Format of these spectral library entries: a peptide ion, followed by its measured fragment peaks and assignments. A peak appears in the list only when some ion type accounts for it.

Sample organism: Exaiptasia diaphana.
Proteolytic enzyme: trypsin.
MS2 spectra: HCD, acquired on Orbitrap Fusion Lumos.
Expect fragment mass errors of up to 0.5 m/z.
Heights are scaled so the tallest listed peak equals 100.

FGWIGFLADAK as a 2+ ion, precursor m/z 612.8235
129.1  36.4 y1-H2O
147.1  21.9 y1
159.1  100.0 immonium W
187.2  22.0 b2-H2O
201.2  20.4 y2-NH3
218.2  23.5 y2
333.2  19.2 y3
391.2  43.3 b3
404.3  19.4 y4
500.2  17.1 y5-NH3
504.2  16.9 b4
517.3  20.9 y5
721.4  98.6 y7
722.5  32.0 y7 isotope
834.5  47.5 y8
835.5  18.3 y8 isotope
1077.6  19.1 y10
Match confidence: firm

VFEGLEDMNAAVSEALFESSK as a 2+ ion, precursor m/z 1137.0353
120.2  36.0 immonium F
219.2  42.0 a2
247.1  40.5 b2
321.2  35.9 y3
450.2  39.1 y4
597.3  53.2 y5
710.5  31.2 y6
781.4  41.2 y7
997.5  100.0 y9
998.6  50.2 y9 isotope
1096.6  59.6 y10
1097.7  33.2 y10 isotope
1167.6  76.9 y11
1168.6  40.9 y11 isotope
1238.7  46.8 y12
Match confidence: firm

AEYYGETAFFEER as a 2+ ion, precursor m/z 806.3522
120.1  42.0 immonium F
136.1  100.0 immonium Y
173.1  26.7 a2
175.1  18.5 y1
201.1  52.1 b2
304.3  17.3 y2
364.2  17.7 b3
580.4  14.0 y4
727.4  21.8 y5
728.4  12.8 y5 isotope
798.5  23.1 y6
899.5  35.4 y7
900.5  23.5 y7 isotope
1028.5  19.9 y8
1029.6  14.6 y8 isotope
1085.5  80.9 y9
1086.5  54.5 y9 isotope
1248.6  34.5 y10
1249.6  29.0 y10 isotope
Match confidence: firm